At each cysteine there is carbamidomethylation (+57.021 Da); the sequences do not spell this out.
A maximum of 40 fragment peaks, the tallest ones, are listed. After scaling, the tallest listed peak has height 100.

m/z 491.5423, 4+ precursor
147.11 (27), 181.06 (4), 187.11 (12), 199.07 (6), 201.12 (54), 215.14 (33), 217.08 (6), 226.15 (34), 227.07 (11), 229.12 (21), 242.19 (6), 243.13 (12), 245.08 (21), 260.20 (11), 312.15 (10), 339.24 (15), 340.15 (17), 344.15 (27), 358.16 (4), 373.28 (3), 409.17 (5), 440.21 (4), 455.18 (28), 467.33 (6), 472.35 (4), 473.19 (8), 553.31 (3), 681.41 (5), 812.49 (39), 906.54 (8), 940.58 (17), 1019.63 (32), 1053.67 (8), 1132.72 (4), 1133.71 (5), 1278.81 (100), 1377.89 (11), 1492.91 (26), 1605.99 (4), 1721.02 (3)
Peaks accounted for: 147.11 y1 +K, 260.20 y2 +I, 373.28 y3 +L, 472.35 y4 +V, 812.49 y7 +PNE, 940.58 y8 +K, 1053.67 y9 +I, 1278.81 y11 +PK, 1377.89 y12 +V, 1492.91 y13 +D, 1605.99 y14 +I, 1721.02 y15 +D, 243.13 b2 +IE, 358.16 b3 +D, 242.19 y2-H2O, 340.15 b3-H2O, 215.14 a2, 201.12 int. DI-CO, 217.08 int. ED-CO, 226.15 int. PK, 227.07 int. ED-H2O, 229.12 int. DI, 245.08 int. ED, 312.15 int. DVP, 339.24 int. PKI, 344.15 int. DID, 440.21 int. PNEV, 467.33 int. PKIK, 473.19 int. EDID
Candidate: IEDIDVPKIKPNEVLIK
Certainty: 0.99
Modifications: none; Calculated mass: 1962.1401 Da; Intensity explained: 83%; Bond coverage: 12 of 16; Protein: Putative NAD-dependent alcohol dehydrogenase (adh4, A0A060HUC6); Protein positions: 19-35; Species: Nitrososphaera viennensis; Order not fixed by the main ion series: I1-E2, P7-K8, P11-E13

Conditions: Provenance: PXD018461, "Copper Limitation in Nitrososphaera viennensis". The sample derives from Nitrososphaera viennensis EN76. Recorded for this sample: strain: EN76; material: cells; treatment: copper limitation (TETA chelator); time: 13 days; extract: TRIzol protein extract. The proteins had been digested by trypsin. Spectra were acquired on Q Exactive Plus. Charge deconvolution was applied to those fragments whose charge was readable.